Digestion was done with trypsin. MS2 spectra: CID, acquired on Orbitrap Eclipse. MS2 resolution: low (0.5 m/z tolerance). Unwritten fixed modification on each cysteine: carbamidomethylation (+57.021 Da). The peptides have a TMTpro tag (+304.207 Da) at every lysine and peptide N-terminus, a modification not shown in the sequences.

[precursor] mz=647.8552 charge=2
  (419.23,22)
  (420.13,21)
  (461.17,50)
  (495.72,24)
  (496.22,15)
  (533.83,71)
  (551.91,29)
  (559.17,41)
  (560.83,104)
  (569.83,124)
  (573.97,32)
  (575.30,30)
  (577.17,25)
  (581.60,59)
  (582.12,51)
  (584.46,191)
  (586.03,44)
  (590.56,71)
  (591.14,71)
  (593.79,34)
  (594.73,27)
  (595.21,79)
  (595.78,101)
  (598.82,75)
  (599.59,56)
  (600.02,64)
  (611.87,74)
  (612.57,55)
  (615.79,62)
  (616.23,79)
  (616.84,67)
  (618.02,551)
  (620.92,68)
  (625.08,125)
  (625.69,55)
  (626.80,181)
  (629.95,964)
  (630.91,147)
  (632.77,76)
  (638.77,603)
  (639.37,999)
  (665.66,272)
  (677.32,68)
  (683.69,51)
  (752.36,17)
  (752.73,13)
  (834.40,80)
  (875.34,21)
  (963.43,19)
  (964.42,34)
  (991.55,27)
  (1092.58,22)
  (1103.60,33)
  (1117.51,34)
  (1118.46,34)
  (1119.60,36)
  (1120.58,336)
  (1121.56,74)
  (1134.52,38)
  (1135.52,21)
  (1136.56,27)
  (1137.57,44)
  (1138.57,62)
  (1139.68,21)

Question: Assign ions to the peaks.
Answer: 618.02 -> y6; 834.40 -> y8 +SE; 461.17 -> b1 +R; 677.32 -> b3 +SE; 991.55 -> b7; 1120.58 -> b8 +E; 560.83 -> b8++; 1103.60 -> b8-NH3; 638.77 -> prec-H2O++; 1121.56 -> b8 isotope

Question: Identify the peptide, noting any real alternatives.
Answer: {"RSEGSVAER": "probable, 90%"}

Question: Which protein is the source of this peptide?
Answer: Peptidoglycan binding domain 1 (KY5_7458, A0A291QLT2), residues 52 to 60.